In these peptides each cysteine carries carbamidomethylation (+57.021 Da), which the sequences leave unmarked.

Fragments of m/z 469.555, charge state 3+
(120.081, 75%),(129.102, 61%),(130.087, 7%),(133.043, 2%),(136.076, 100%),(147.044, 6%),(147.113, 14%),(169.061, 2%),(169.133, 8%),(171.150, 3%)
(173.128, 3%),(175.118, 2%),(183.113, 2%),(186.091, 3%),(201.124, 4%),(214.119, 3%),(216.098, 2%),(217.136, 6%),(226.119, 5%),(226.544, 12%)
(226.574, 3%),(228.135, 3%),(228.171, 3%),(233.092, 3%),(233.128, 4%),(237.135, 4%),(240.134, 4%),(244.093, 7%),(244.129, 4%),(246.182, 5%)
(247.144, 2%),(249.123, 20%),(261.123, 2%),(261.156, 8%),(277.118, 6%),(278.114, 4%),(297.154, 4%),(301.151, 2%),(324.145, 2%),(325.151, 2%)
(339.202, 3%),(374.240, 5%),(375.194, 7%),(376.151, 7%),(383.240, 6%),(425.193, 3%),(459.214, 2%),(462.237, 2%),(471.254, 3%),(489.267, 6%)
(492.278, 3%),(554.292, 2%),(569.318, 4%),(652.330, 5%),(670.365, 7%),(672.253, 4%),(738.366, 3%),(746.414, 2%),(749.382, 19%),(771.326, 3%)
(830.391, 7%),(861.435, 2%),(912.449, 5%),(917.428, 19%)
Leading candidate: FEGGVSCTWHVK [99%]
Modified residues: only the fixed ones
Explained intensity: 48%
Bonds covered: 8 of 11
From protein: Enzyme of the cupin superfamily (Ferpe_1123, H9UCI1)
Observed mass: 1405.643 Da
Assigned peaks:
imm F	120.081
y1-H2O	129.102
y1-NH3	130.087
imm C(cam)	133.043
y1	147.113
internal-GGV	214.119
internal-GVS-H2O	226.119
y2-H2O	228.171
internal-EGG	244.093
internal-GVS	244.129
y2	246.182
a2	249.123
b2	277.118
internal-GGVS	301.151
y3	383.240
internal-TWH	425.193
y7^2+	459.214
y4	569.318
y5	670.365
y6	830.391
y7	917.428

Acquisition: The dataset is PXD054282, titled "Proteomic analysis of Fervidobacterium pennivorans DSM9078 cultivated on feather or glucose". The analysed material came from Fervidobacterium pennivorans DSM 9078. Digest: trypsin. These spectra were measured on Orbitrap Exploris 480.